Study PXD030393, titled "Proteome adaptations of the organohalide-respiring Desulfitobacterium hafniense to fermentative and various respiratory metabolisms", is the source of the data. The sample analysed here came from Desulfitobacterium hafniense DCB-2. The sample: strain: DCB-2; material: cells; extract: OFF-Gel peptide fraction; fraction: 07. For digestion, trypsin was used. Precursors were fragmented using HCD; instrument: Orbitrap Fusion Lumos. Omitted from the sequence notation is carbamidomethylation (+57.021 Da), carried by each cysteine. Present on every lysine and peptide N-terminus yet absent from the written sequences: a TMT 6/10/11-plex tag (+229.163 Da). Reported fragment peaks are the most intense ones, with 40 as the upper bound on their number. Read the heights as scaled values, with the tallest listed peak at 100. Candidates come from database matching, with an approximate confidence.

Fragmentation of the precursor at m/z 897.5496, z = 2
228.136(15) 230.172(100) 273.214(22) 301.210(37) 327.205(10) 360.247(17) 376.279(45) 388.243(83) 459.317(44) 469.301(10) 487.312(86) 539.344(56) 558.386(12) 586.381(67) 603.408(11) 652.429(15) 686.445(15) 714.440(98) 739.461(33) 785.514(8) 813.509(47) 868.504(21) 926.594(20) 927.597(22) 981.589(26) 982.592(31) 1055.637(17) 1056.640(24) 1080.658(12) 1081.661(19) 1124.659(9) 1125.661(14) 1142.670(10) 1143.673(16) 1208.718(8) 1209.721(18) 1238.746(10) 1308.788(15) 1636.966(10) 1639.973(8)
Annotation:
int VQ 228.136
cleaved tag 230.172
a1 273.214
b1 301.210
int VVQ 327.205
a2 360.247
y1 376.279
b2 388.243
a3 459.317
b3-H2O 469.301
b3 487.312
y2 539.344
a4 558.386
b4 586.381
y3 652.429
a5 686.445
b5 714.440
y4 739.461
a6 785.514
b6 813.509
y5 868.504
b7 926.594
b7 13C 927.597
y6 981.589
y6 13C 982.592
b8 1055.637
y7 1080.658
b9-H2O 1124.659
b9 1142.670
y8 1208.718
Rank 1: ASVVQVLESIYK - confident, 99%
Theoretical neutral mass: 1793.0704 Da | Mass error: +7.9 ppm | Cleavages seen: 11 of 11 | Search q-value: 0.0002 | Taxon: Desulfitobacterium hafniense | Precursor neutral mass: 1793.085 Da | Order not fixed by the main ion series: none